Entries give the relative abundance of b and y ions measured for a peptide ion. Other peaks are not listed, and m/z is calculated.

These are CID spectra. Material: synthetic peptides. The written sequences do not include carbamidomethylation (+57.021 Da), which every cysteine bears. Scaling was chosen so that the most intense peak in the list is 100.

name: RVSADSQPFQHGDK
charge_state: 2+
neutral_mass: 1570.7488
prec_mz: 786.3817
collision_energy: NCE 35
m/z	norm. int.	assignment
319.161	7.7	y(3)+
343.209	1.1	b(3)+
414.246	3.3	b(4)+
421.212	2.2	b(8)++
456.220	15.4	y(4)+
529.273	62.6	b(5)+
584.279	2.2	y(5)+
615.281	2.2	y(11)++
616.305	4.4	b(6)+
627.305	14.3	b(11)++
655.815	11.0	b(12)++
658.797	3.3	y(12)++
708.331	3.3	y(13)++
713.329	100.0	b(13)++
731.347	3.3	y(6)+
744.363	53.9	b(7)+
828.400	36.3	y(7)+
841.416	2.2	b(8)+
988.485	17.6	b(9)+
1043.490	60.4	y(9)+
1116.543	51.7	b(10)+
1158.517	2.2	y(10)+
1253.602	16.5	b(11)+
1310.624	1.1	b(12)+
1415.655	2.2	y(13)+

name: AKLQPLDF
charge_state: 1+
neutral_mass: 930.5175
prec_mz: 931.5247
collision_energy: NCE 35
m/z	norm. int.	assignment
281.113	3.0	y(2)+
313.223	1.0	b(3)+
441.282	33.0	b(4)+
491.250	59.0	y(4)+
538.335	5.0	b(5)+
619.309	12.0	y(5)+
651.419	20.0	b(6)+
732.393	6.0	y(6)+
766.446	100.0	b(7)+
860.488	2.0	y(7)+

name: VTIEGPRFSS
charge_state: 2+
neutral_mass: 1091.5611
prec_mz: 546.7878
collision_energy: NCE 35
m/z	norm. int.	assignment
201.123	13.0	b(2)+
297.156	3.0	y(5)++
314.207	3.0	b(3)+
325.666	2.0	y(6)++
390.188	1.0	y(7)++
443.250	35.0	b(4)+
446.730	77.0	y(8)++
450.751	2.0	b(8)++
494.267	2.0	b(9)++
496.251	3.0	y(4)+
497.254	13.0	y(9)++
500.271	11.0	b(5)+
593.304	41.0	y(5)+
597.324	1.0	b(6)+
650.326	100.0	y(6)+
779.368	59.0	y(7)+
892.452	41.0	y(8)+
993.500	4.0	y(9)+

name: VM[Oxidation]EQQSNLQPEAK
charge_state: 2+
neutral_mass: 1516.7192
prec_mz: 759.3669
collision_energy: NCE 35
m/z	norm. int.	assignment
218.150	3.0	y(2)+
247.111	2.0	b(2)+
376.154	3.0	b(3)+
444.245	100.0	y(4)+
504.212	4.0	b(4)+
572.304	13.0	y(5)+
632.271	7.0	b(5)+
636.315	1.0	y(11)++
685.388	6.0	y(6)+
709.833	3.0	y(12)++
719.303	4.0	b(6)+
799.431	8.0	y(7)+
833.346	4.0	b(7)+
886.463	15.0	y(8)+
946.430	14.0	b(8)+
1014.521	10.0	y(9)+
1074.488	64.0	b(9)+
1142.580	5.0	y(10)+
1271.623	15.0	y(11)+
1300.584	3.0	b(11)+
1371.621	4.0	b(12)+

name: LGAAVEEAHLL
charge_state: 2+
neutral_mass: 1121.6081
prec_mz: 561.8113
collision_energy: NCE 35
m/z	norm. int.	assignment
313.187	24.0	b(4)+
382.245	13.0	y(3)+
405.721	4.0	y(7)++
412.255	35.0	b(5)+
439.722	14.0	b(9)++
441.240	1.0	y(8)++
453.282	17.0	y(4)+
476.759	9.0	y(9)++
496.264	22.0	b(10)++
505.269	4.0	y(10)++
541.298	7.0	b(6)+
582.325	31.0	y(5)+
670.341	8.0	b(7)+
711.367	100.0	y(6)+
741.378	8.0	b(8)+
810.436	71.0	y(7)+
878.437	18.0	b(9)+
881.473	32.0	y(8)+
952.510	14.0	y(9)+
991.521	4.0	b(10)+
1009.531	13.0	y(10)+

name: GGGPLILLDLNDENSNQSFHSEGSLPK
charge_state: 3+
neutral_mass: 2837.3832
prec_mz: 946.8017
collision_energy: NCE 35
m/z	norm. int.	assignment
382.208	3.0	b(5)+
495.293	11.0	b(6)+
608.377	8.0	b(7)+
709.339	2.0	y(13)++
717.378	1.0	y(7)+
721.461	7.0	b(8)+
766.360	3.0	y(14)++
830.882	3.0	y(15)++
836.488	3.0	b(9)+
888.395	5.0	y(16)++
1001.959	14.0	y(18)++
1059.472	37.0	y(19)++
1116.014	47.0	y(20)++
1172.556	100.0	y(21)++
1229.098	15.0	y(22)++
1285.640	1.0	y(23)++
1298.120	2.0	b(25)++

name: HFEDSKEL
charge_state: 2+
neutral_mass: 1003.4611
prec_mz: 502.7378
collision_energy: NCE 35
m/z	norm. int.	assignment
261.145	6.0	y(2)+
285.135	45.0	b(2)+
372.669	5.0	b(6)++
414.177	7.0	b(3)+
434.208	1.0	y(7)++
437.190	100.0	b(7)++
476.271	51.0	y(4)+
529.204	78.0	b(4)+
591.298	6.0	y(5)+
616.236	22.0	b(5)+
720.341	29.0	y(6)+
744.331	60.0	b(6)+
867.409	24.0	y(7)+
873.374	2.0	b(7)+

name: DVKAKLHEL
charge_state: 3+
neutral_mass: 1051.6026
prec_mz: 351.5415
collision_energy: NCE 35
m/z	norm. int.	assignment
132.102	9.1	y(1)+
215.103	12.1	b(2)+
256.147	6.1	y(4)++
328.211	6.1	b(6)++
343.198	3.0	b(3)+
355.713	6.1	y(6)++
396.740	30.3	b(7)++
398.203	6.1	y(3)+
414.235	3.0	b(4)+
419.761	100.0	y(7)++
461.261	69.7	b(8)++
469.295	21.2	y(8)++
511.287	6.1	y(4)+